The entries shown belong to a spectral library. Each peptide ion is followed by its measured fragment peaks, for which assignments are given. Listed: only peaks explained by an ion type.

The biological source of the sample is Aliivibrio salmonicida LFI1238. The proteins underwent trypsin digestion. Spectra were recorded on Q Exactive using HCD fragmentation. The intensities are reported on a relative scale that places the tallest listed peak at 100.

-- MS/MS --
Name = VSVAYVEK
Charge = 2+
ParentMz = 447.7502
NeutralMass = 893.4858
72.081 [100] [immonium V], 84.045 [2] [immonium E-H2O], 84.081 [5] [immonium K-NH3], 129.102 [9] [y1-H2O], 130.086 [3] [y1-NH3]
136.076 [8] [immonium Y], 143.118 [2] [internal VA-CO], 147.113 [5] [y1], 159.113 [21] [a2], 169.097 [2] [b2-H2O]
171.113 [2] [internal VA], 187.107 [14] [b2], 207.112 [1] [internal AY-CO], 229.118 [1] [internal VE], 235.107 [4] [internal AY]
235.144 [1] [internal YV-CO], 258.144 [7] [y2-H2O], 263.139 [1] [internal YV], 268.165 [3] [b3-H2O], 276.155 [5] [y2]
334.176 [5] [internal VAY], 375.224 [3] [y3], 421.207 [2] [internal SVAY], 538.287 [3] [y4], 609.324 [4] [y5]
708.392 [3] [y6], 795.425 [2] [y7]
Reliability: secure

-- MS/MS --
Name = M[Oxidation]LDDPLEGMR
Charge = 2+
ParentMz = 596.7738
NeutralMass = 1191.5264
84.045 [7] [immonium E-H2O], 86.097 [100] [immonium L/I], 102.055 [7] [immonium E], 175.119 [12] [y1], 197.128 [7] [b2-CH4SO]
233.132 [37] [a2], 261.127 [9] [b2], 351.684 [3] [y6++], 363.181 [10] [y3], 376.154 [3] [b3]
427.181 [4] [b4-CH4SO], 491.181 [3] [b4], 492.223 [5] [y4], 528.245 [3] [internal PLEGM], 702.359 [27] [y6]
817.385 [5] [y7], 932.413 [7] [y8]
Reliability: probable

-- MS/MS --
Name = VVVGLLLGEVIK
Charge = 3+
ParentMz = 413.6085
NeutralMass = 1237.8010
86.097 [100] [immonium L/I], 102.055 [2] [immonium E], 129.102 [7] [y1-H2O], 130.086 [5] [y1-NH3], 143.118 [2] [internal GL-CO]
147.113 [10] [y1], 157.097 [2] [internal VG], 159.076 [2] [internal GE-CO], 171.113 [4] [internal GL], 171.149 [16] [a2]
185.165 [3] [internal VI-CO], 187.071 [8] [internal GE], 199.144 [10] [b2], 199.181 [3] [internal LL-CO], 213.160 [2] [internal VI]
227.175 [2] [internal LL], 229.118 [2] [internal EV], 242.186 [2] [y2-H2O], 256.165 [6] [internal VVG], 260.197 [11] [y2]
270.181 [12] [internal VGL], 284.197 [4] [internal GLL], 286.140 [14] [internal GEV], 298.213 [1] [b3], 300.155 [6] [internal LGE]
327.239 [1] [a4], 341.255 [6] [y3-H2O], 355.234 [8] [b4], 359.265 [5] [y3], 369.249 [13] [internal VVGL]
383.265 [5] [internal VGLL], 399.224 [6] [internal LGEV], 440.323 [4] [a5], 468.318 [6] [b5], 488.308 [2] [y4]
545.329 [24] [y5], 581.402 [1] [b6], 658.413 [11] [y6], 771.494 [1] [y7]
Reliability: secure

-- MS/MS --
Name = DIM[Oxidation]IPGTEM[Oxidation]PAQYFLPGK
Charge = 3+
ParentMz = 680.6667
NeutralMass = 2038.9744
147.113 [19] [y1], 186.124 [6] [y2-H2O], 201.123 [51] [a2], 204.134 [21] [y2], 229.118 [27] [b2]
256.129 [6] [internal PGT], 283.176 [12] [y3-H2O], 297.155 [16] [internal PAQ], 301.187 [100] [y3], 312.156 [9] [b3-CH4SO]
376.154 [72] [b3], 385.172 [9] [internal PGTE], 414.271 [13] [y4], 532.208 [12] [internal PGTEM[Oxidation]], 720.373 [7] [internal PAQYFL]
724.403 [6] [y6], 1020.550 [17] [y9]
Reliability: secure

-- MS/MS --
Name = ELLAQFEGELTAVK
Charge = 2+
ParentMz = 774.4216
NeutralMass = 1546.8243
120.081 [11] [immonium F], 129.102 [10] [y1-H2O], 130.086 [8] [y1-NH3], 147.113 [17] [y1], 157.134 [9] [internal LA-CO]
173.092 [4] [internal TA], 185.129 [15] [internal LA], 187.071 [6] [internal EG], 199.181 [5] [internal LL-CO], 200.103 [18] [internal AQ]
215.139 [90] [a2], 225.123 [20] [b2-H2O], 227.175 [6] [internal LL], 243.134 [100] [b2], 246.181 [11] [y2]
259.108 [5] [internal FE-H2O], 277.118 [6] [internal FE], 298.103 [4] [internal EGE-H2O], 300.155 [4] [internal GEL], 316.114 [4] [internal EGE]
317.218 [12] [y3], 338.207 [43] [b3-H2O], 356.218 [26] [b3], 409.244 [12] [b4-H2O], 418.266 [19] [y4]
427.254 [6] [b4], 531.350 [14] [y5], 552.290 [10] [y10-H2O++], 660.391 [4] [y6], 717.413 [29] [y7]
828.446 [5] [y8-H2O], 846.456 [26] [y8], 993.525 [52] [y9], 1103.576 [4] [y10-H2O], 1104.560 [16] [y10-NH3]
1121.584 [15] [y10], 1192.621 [23] [y11], 1305.707 [5] [y12]
Reliability: secure